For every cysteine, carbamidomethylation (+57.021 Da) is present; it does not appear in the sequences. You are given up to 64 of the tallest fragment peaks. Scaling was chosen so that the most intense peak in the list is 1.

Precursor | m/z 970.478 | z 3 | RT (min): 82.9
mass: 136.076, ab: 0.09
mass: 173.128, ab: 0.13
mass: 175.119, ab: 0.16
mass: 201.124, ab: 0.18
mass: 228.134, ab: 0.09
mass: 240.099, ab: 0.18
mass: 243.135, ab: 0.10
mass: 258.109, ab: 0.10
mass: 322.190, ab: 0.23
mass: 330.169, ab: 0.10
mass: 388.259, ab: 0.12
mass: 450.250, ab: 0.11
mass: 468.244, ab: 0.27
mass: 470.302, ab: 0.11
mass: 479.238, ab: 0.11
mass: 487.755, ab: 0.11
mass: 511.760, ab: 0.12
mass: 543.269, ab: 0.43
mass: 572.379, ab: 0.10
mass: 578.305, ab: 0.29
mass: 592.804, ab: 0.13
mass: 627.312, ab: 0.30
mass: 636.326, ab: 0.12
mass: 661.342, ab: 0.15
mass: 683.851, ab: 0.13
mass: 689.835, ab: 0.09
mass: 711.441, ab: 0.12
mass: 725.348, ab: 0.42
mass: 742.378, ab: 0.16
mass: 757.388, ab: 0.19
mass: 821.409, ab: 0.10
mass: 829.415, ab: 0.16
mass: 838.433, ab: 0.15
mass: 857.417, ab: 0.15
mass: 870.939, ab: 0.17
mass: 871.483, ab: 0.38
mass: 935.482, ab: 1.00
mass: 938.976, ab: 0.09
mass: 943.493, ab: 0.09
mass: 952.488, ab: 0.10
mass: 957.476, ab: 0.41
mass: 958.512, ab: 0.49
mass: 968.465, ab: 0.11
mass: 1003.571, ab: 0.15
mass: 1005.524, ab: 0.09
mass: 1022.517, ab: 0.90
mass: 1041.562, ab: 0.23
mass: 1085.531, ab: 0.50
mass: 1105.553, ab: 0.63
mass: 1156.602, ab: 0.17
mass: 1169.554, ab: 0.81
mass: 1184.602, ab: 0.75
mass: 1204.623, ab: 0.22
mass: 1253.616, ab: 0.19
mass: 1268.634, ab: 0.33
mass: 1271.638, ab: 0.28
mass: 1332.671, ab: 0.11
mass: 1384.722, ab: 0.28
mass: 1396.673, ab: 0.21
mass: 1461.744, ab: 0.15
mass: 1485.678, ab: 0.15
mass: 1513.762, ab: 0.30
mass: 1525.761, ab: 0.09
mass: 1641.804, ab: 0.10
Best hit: LDLRDESQQVSLEQVM[Oxidation]SPIM[Oxidation]QQFR (confidence 99%)
Modified residues: oxidation on M16 and oxidation on M20 | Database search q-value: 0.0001 | Source protein: Mitochondrial Rho GTPase (KIW84_064048, A0A9D5A853) | Taxon: Pisum sativum | Measured neutral mass: 2908.412 Da | Residues the ladder does not order: L1-E6
Fragment assignments: 175.119 -> y1; 201.124 -> a2; 228.134 -> int QV; 240.099 -> int EQ-18; 243.135 -> int LE; 258.109 -> int EQ; 322.190 -> y2; 330.169 -> int SLE; 450.250 -> y3; 468.244 -> y7^2; 479.238 -> b8^2; 511.760 -> y8^2; 543.269 -> b9^2; 578.305 -> y4; 592.804 -> b10^2; 627.312 -> b11-18^2; 636.326 -> b11^2; 683.851 -> b12-18^2; 689.835 -> y11-18^2; 725.348 -> y5; 742.378 -> b6; 757.388 -> b13^2; 821.409 -> b14^2; 829.415 -> b7; 838.433 -> y6; 870.939 -> b15^2; 871.483 -> y7-64; 935.482 -> y7; 957.476 -> b8; 958.512 -> y8-64; 968.465 -> y16-17^2; 1022.517 -> y8; 1085.531 -> b9; 1105.553 -> y9-64; 1156.602 -> a10; 1169.554 -> y9; 1184.602 -> b10; 1204.623 -> y10-64; 1253.616 -> b11-18; 1268.634 -> y10; 1271.638 -> b11; 1332.671 -> y22-17^2; 1384.722 -> b12; 1396.673 -> y11; 1513.762 -> b13; 1641.804 -> b14

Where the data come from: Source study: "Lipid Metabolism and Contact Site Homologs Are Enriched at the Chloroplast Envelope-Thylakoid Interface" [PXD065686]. Sample origin: Lathyrus oleraceus. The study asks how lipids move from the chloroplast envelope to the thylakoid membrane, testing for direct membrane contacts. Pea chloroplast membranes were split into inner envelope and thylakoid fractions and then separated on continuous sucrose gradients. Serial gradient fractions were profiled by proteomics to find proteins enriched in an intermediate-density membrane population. Sample conditions: material: chloroplast membrane fraction; extract: sucrose gradient membrane fraction, in-gel tryptic digest. Digestion of the proteins employed trypsin. MS instrument: Orbitrap Eclipse.